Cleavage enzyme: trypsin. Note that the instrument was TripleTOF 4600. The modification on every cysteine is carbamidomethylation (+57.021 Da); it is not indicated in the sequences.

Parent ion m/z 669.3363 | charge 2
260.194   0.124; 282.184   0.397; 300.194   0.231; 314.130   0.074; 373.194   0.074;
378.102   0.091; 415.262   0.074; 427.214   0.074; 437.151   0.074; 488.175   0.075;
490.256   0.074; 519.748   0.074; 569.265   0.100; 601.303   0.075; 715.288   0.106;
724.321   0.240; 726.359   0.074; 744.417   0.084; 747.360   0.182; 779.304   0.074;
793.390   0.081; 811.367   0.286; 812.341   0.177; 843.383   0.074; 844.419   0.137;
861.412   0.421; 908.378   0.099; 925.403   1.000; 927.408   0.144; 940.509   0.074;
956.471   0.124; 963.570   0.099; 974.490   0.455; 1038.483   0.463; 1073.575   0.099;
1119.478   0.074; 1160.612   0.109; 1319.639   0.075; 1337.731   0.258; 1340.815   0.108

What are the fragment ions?
260.194 is y2 +IK; 490.256 is y4 +DD; 724.321 is y6 +SM(+15.99); 811.367 is y7 +S; 925.403 is y8 +N; 1038.483 is y9 +I; 519.748 is y9^2; 300.194 is b3 +LSV; 747.360 is y7-64; 908.378 is y8-17; 974.490 is y9-64; 282.184 is b3-18; 378.102 is int M(+15.99)DD

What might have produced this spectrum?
{"LSVINSSM(+15.99)DDIK": "high, 99%"}

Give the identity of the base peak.
The ion observed at m/z 925.403 is y8. It represents the last 8 residues (NSSMDDIK), charge 1+.

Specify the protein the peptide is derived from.
Succinate dehydrogenase [ubiquinone] flavoprotein subunit A, mitochondrial (sdha-a, Q6PA58), residues 542 to 553; it is shared, with other genes numbering 1.

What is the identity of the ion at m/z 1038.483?
Peak at m/z 1038.483, assigned y9: the last 9 residues (INSSMDDIK), charge 1+.